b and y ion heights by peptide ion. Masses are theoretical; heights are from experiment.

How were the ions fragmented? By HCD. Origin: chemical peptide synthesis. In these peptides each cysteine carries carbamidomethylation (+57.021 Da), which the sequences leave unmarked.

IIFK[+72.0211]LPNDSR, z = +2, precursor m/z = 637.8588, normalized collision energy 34
m/z 175.119 (0.20) "y1"
m/z 227.175 (0.29) "b2"
m/z 262.151 (0.46) "y2"
m/z 294.640 (0.02) "y5++"
m/z 351.182 (0.02) "y6++"
m/z 374.244 (0.04) "b3"
m/z 451.241 (0.18) "y7++"
m/z 491.221 (0.02) "y4"
m/z 524.775 (0.04) "y8++"
m/z 574.360 (0.09) "b4"
m/z 581.317 (0.01) "y9++"
m/z 588.274 (1.00) "y5"
m/z 701.358 (0.59) "y6"
m/z 901.474 (0.79) "y7"
m/z 1048.542 (0.80) "y8"
m/z 1161.626 (0.05) "y9"

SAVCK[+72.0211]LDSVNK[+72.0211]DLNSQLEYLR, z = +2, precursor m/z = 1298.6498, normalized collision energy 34
m/z 159.076 (0.13) "b2"
m/z 175.119 (0.75) "y1"
m/z 258.145 (0.33) "b3"
m/z 288.203 (0.33) "y2"
m/z 418.175 (0.42) "b4"
m/z 451.266 (0.52) "y3"
m/z 580.309 (0.42) "y4"
m/z 693.393 (0.28) "y5"
m/z 821.452 (0.14) "y6"
m/z 908.484 (0.45) "y7"
m/z 1022.527 (0.44) "y8"
m/z 1135.611 (0.67) "y9"
m/z 1250.638 (0.72) "y10"
m/z 1450.754 (0.35) "y11"
m/z 1564.797 (1.00) "y12"
m/z 1663.865 (0.23) "y13"
m/z 1750.897 (0.51) "y14"
m/z 1865.924 (0.55) "y15"
m/z 1979.008 (0.27) "y16"

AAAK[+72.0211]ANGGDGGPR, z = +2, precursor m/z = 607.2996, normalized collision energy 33
m/z 143.081 (0.44) "b2"
m/z 175.119 (0.40) "y1"
m/z 214.119 (0.11) "b3"
m/z 300.161 (0.04) "b6++"
m/z 414.235 (0.09) "b4"
m/z 500.744 (0.36) "y10++"
m/z 501.242 (0.14) "y5"
m/z 536.263 (0.12) "y11++"
m/z 800.365 (1.00) "y9"
m/z 1000.481 (0.33) "y10"
m/z 1071.518 (0.62) "y11"

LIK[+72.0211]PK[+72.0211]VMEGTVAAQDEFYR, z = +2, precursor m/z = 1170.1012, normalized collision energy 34
m/z 175.119 (0.28) "y1"
m/z 227.175 (0.14) "b2"
m/z 338.182 (0.10) "y2"
m/z 427.292 (0.46) "b3"
m/z 485.251 (0.13) "y3"
m/z 614.293 (0.39) "y4"
m/z 724.460 (0.06) "b5"
m/z 857.379 (0.09) "y6"
m/z 928.416 (0.23) "y7"
m/z 956.959 (0.13) "y16++"
m/z 999.453 (0.53) "y8"
m/z 1057.017 (0.11) "y17++"
m/z 1098.521 (0.26) "y9"
m/z 1199.569 (0.14) "y10"
m/z 1256.591 (0.76) "y11"
m/z 1385.633 (0.43) "y12"
m/z 1516.674 (1.00) "y13"
m/z 1615.742 (0.54) "y14"
m/z 1815.858 (0.09) "y15"
m/z 1912.911 (0.78) "y16"

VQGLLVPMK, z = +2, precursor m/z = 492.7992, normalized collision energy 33
m/z 147.113 (0.17) "y1"
m/z 228.134 (0.18) "b2"
m/z 278.153 (0.08) "y2"
m/z 285.156 (0.09) "b3"
m/z 294.183 (0.03) "y5++"
m/z 375.206 (1.00) "y3"
m/z 474.274 (0.13) "y4"
m/z 587.359 (0.07) "y5"
m/z 700.443 (0.03) "y6"
m/z 757.464 (0.33) "y7"
m/z 885.523 (0.04) "y8"

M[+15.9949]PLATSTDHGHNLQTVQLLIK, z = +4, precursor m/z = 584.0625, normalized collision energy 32
m/z 147.113 (1.00) "y1"
m/z 187.144 (0.31) "y3++"
m/z 245.095 (0.52) "b2"
m/z 260.197 (0.67) "y2"
m/z 358.180 (0.42) "b3"
m/z 373.281 (0.22) "y3"
m/z 388.842 (0.06) "b11+++"
m/z 407.773 (0.04) "y7++"
m/z 426.856 (0.13) "b12+++"
m/z 429.217 (0.21) "b4"
m/z 464.551 (0.08) "b13+++"
m/z 486.365 (0.18) "y4"
m/z 507.237 (0.06) "b14+++"
m/z 530.264 (0.18) "b5"
m/z 540.919 (0.09) "b15+++"
m/z 573.942 (0.05) "b16+++"
m/z 582.759 (0.18) "b11++"
m/z 614.424 (0.65) "y5"
m/z 617.296 (0.08) "b6"
m/z 635.678 (0.17) "y17+++"
m/z 639.780 (0.63) "b12++"
m/z 653.896 (0.04) "y11++"
m/z 659.357 (0.16) "y18+++"
m/z 696.322 (0.09) "b13++"
m/z 713.492 (0.49) "y6"
m/z 718.344 (0.06) "b7"
m/z 750.936 (0.06) "y13++"
m/z 760.352 (0.13) "b14++"
m/z 808.449 (0.24) "y14++"
m/z 810.875 (0.06) "b15++"
m/z 814.540 (0.56) "y7"
m/z 833.371 (0.02) "b8"
m/z 858.973 (0.11) "y15++"
m/z 902.489 (0.06) "y16++"
m/z 942.598 (0.47) "y8"
m/z 953.013 (0.16) "y17++"
m/z 988.532 (0.05) "y18++"
m/z 1055.682 (0.03) "y9"
m/z 1093.600 (0.02) "y20++"
m/z 1164.510 (0.02) "b11"